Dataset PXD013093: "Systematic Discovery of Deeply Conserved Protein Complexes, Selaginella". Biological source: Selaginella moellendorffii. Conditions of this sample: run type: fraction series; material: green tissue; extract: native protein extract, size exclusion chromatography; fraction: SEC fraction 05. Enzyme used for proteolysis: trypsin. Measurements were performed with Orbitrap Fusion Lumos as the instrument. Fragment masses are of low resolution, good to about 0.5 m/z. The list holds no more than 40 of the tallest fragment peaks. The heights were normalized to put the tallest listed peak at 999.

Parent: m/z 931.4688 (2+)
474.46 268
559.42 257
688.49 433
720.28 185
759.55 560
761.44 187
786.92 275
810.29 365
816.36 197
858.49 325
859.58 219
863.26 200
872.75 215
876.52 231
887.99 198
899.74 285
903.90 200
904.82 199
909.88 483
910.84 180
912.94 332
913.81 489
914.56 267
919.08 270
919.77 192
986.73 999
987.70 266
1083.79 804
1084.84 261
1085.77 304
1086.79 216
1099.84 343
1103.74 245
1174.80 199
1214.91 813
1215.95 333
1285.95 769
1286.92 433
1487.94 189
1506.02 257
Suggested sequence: ENLGYADINLADVVNNK
ID confidence: 99%
Modifications: none
Elemental formula: C80H128N22O29
Theoretical neutral mass: 1860.9218 Da
Precursor mass error: +0.7 ppm
Intensity explained: 57%
Bonds covered: 11 of 16
Neutral mass: 1860.923 Da
Order not fixed by the main ion series: E1-N2, G4-Y5, D12-V13, N15-K17
Labelled peaks:
474.46	y4+
688.49	y6+ +DV
759.55	y7+ +A
872.75	y8+ +L
986.73	y9+ +N
1099.84	y10+ +I
1214.91	y11+ +D
1285.95	y12+ +A
1506.02	y14+ +GY
810.29	y15++ +L
876.52	b8+
1103.74	b10+ +NL
1174.80	b11+ +A
1487.94	b14+ +DVV
559.42	b5-H2O+
1085.77	b10-H2O+
987.70	y9+ isotope
1086.79	b10-H2O+ isotope
1215.95	y11+ isotope
1286.92	y12+ isotope